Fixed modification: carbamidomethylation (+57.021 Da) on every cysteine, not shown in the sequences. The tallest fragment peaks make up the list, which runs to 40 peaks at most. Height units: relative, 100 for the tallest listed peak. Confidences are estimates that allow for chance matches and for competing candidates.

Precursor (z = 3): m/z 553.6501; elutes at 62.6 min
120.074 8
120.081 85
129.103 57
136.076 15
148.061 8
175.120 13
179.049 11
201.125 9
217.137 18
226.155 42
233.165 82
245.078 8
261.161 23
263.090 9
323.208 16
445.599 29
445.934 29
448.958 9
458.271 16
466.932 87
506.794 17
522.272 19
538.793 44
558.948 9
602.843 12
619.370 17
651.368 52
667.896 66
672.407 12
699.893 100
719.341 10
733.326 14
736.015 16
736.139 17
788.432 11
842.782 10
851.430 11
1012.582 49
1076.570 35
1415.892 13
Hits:
1. LFPPKPKDTLM(ox)ISR, 80%
2. IFPPKPKDTLM(ox)ISR, 20%
Leucine and isoleucine cannot be told apart here.
Observed mass: 1657.928 Da
Identified fragments, taking the likeliest candidate:
- 120.08: F immonium
- 175.12: y1
- 201.13: internal IS
- 226.16: internal PK
- 233.17: a2
- 261.16: b2
- 323.21: internal PPK
- 458.27: y4-64
- 466.93: y12(3+)
- 506.79: y9-64(2+)
- 522.27: y4
- 538.79: y9(2+)
- 602.84: y10(2+)
- 619.37: y11-64(2+)
- 651.37: y11(2+)
- 667.90: y12-64(2+)
- 672.41: y6-64
- 699.89: y12(2+)
- 851.43: y7
- 1012.58: y9-64
- 1076.57: y9

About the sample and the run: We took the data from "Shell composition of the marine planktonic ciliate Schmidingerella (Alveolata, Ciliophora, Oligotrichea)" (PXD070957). The sample: organism: Schmidingerella; strain: SPMC 176; material: shells; medium: artificial seawater with f/2 medium, fed Heterocapsa triquetra and Isochrysis galbana; extract: proteinase K then trypsin digest. Protease for the digest: trypsin. MS/MS on Q Exactive, fragmentation by HCD.